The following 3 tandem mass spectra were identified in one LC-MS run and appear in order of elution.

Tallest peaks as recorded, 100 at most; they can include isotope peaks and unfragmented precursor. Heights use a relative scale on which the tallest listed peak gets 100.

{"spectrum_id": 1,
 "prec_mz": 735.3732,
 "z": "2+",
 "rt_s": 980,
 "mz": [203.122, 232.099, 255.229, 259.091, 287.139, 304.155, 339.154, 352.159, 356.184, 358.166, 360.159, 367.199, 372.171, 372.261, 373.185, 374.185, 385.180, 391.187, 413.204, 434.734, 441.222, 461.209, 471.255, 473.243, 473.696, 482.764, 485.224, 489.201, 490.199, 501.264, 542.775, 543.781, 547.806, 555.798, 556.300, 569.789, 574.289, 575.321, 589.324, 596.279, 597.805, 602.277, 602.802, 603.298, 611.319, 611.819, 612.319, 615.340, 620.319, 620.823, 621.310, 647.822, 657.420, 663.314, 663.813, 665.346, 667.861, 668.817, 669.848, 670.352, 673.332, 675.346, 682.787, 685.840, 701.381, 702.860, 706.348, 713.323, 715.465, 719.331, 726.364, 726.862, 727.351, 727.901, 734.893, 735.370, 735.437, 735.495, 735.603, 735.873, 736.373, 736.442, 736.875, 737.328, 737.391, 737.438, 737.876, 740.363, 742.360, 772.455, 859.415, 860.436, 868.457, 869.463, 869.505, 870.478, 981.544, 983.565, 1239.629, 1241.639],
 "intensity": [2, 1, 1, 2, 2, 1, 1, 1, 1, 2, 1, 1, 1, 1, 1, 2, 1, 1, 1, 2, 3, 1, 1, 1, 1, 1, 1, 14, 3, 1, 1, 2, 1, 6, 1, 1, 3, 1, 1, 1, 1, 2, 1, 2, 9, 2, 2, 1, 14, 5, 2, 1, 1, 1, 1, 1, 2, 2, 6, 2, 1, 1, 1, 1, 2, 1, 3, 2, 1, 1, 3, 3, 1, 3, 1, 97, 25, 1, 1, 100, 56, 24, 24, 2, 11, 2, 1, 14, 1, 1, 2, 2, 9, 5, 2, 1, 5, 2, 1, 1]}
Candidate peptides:
#1 MVEEIKEGIHER 99%
Elemental formula: C62H104N18O21S
Annotation: 203.122 -> a2 | 259.091 -> int. EE | 287.139 -> y2-NH3 | 304.155 -> y2 | 360.159 -> b3 | 434.734 -> y7^2 | 441.222 -> y3 | 482.764 -> y8-NH3^2 | 489.201 -> b4 | 555.798 -> y9^2 | 556.300 -> y9^2 iso1 | 574.289 -> a5 | 602.277 -> b5 | 611.319 -> y5 | 612.319 -> y5 iso1 | 620.319 -> y10^2 | 620.823 -> y10^2 iso1 | 669.848 -> y11^2 | 670.352 -> y11^2 iso1 | 726.364 -> parent-H2O^2 | 726.862 -> parent-NH3^2 | 735.370 -> parent^2 | 740.363 -> y6 | 859.415 -> b7 | 868.457 -> y7 | 869.463 -> y7 iso1 | 981.544 -> y8 | 1239.629 -> y10

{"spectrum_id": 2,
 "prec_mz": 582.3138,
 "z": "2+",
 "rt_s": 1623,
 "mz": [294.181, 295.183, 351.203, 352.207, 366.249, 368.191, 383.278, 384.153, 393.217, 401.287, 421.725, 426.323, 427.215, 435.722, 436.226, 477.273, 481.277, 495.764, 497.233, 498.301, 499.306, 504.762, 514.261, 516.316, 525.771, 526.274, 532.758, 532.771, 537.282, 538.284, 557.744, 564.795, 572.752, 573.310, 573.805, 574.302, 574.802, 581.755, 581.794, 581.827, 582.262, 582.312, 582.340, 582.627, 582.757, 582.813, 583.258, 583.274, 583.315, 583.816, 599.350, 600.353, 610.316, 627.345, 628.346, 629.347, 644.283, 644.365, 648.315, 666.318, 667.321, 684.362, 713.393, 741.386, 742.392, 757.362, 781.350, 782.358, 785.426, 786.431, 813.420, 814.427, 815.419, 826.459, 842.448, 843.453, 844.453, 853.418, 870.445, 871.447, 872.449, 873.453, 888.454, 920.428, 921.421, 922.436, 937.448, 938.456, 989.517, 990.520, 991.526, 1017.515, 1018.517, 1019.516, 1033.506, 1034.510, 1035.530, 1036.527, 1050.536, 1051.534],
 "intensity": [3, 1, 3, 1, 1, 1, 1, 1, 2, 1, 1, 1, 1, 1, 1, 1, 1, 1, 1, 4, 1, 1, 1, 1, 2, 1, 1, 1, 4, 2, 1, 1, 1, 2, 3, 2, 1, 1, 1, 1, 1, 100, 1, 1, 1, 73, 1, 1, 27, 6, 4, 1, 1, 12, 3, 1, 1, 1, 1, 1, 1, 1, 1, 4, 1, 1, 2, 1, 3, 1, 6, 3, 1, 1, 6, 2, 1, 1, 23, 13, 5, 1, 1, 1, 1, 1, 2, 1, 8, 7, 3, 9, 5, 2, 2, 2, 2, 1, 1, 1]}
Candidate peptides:
#1 ILRDEWGFK 99%
Elemental formula: C55H82N14O14
Annotation: 294.181 -> y2 | 295.183 -> y2 iso1 | 351.203 -> y3 | 352.207 -> y3 iso1 | 366.249 -> b3-NH3 | 383.278 -> b3 | 427.215 -> b7-NH3^2 | 435.722 -> b7^2 | 436.226 -> b7^2 iso1 | 481.277 -> b4-NH3 | 498.301 -> b4 | 499.306 -> b4 iso1 | 514.261 -> int. LRDE | 525.771 -> y8^2 | 526.274 -> y8^2 iso1 | 537.282 -> y4 | 538.284 -> y4 iso1 | 573.310 -> parent-H2O^2 | 573.805 -> parent-NH3^2 | 574.302 -> parent-NH3^2 iso1 | 574.802 -> parent-NH3^2 iso2 | 582.312 -> parent^2 | 599.350 -> a5 | 600.353 -> a5 iso1 | 610.316 -> b5-NH3 | 627.345 -> b5 | 628.346 -> b5 iso1 | 629.347 -> b5 iso2 | 648.315 -> y5-H2O | 666.318 -> y5 | 667.321 -> y5 iso1 | 781.350 -> y6 | 782.358 -> y6 iso1 | 785.426 -> a6 | 786.431 -> a6 iso1 | 813.420 -> b6 | 814.427 -> b6 iso1 | 842.448 -> a7 | 843.453 -> a7 iso1 | 844.453 -> a7 iso2 | 853.418 -> b7-NH3 | 870.445 -> b7 | 871.447 -> b7 iso1 | 872.449 -> b7 iso2 | 873.453 -> b7 iso3 | 920.428 -> y7-NH3 | 937.448 -> y7 | 938.456 -> y7 iso1 | 989.517 -> a8 | 990.520 -> a8 iso1 | 991.526 -> a8 iso2 | 1017.515 -> b8 | 1018.517 -> b8 iso1 | 1019.516 -> b8 iso2 | 1033.506 -> y8-NH3 | 1034.510 -> y8-NH3 iso1 | 1050.536 -> y8 | 1051.534 -> y8 iso1

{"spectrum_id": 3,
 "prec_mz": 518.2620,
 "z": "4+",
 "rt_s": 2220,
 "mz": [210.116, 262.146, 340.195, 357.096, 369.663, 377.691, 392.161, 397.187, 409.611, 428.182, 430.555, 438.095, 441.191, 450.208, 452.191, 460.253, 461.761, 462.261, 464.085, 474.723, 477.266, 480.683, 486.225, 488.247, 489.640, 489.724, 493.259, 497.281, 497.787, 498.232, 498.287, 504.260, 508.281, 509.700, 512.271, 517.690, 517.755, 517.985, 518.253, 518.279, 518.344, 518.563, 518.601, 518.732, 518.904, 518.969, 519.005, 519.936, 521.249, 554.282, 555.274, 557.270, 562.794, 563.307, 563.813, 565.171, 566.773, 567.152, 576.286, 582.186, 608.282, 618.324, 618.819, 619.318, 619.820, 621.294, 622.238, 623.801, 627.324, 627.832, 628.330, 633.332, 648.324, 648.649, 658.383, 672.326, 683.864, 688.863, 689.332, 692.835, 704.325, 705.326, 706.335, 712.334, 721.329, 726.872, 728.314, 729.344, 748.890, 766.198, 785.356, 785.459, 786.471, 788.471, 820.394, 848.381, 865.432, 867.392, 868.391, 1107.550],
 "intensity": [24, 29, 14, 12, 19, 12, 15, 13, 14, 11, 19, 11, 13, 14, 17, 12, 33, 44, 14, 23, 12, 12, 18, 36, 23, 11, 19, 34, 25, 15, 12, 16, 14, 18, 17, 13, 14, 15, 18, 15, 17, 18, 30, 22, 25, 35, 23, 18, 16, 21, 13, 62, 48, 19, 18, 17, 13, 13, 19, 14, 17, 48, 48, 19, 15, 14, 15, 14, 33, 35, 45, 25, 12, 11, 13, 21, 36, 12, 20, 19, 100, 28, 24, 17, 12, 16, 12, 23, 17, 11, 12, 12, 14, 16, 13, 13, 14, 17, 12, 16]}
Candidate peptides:
#1 KPDFSEIEMAHFIHQIK 90%
Elemental formula: C95H144N24O26S
Annotation: 460.253 -> a4 | 461.761 -> y7^2 | 488.247 -> b4 | 497.281 -> y8^2 | 497.787 -> y8^2 iso1 | 498.287 -> y8^2 iso2 | 508.281 -> y4-NH3 | 554.282 -> y9-NH3^2 | 557.270 -> b5-H2O | 562.794 -> y9^2 | 618.324 -> y10-H2O^2 | 627.324 -> y10^2 | 627.832 -> y10^2 iso1 | 628.330 -> y10^2 iso2 | 683.864 -> y11^2 | 704.325 -> b6 | 705.326 -> b6 iso1 | 706.335 -> b6 iso2 | 785.459 -> y6 | 865.432 -> y14^2

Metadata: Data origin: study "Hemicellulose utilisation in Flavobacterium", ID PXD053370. Sampled organism(s): Flavobacterium sp. F52. Conditions of this sample: strain: DSM2064 (UW101); material: whole cells; medium: minimal A medium with xyloglucan. Proteolysis: trypsin. Spectrometer: Orbitrap Fusion.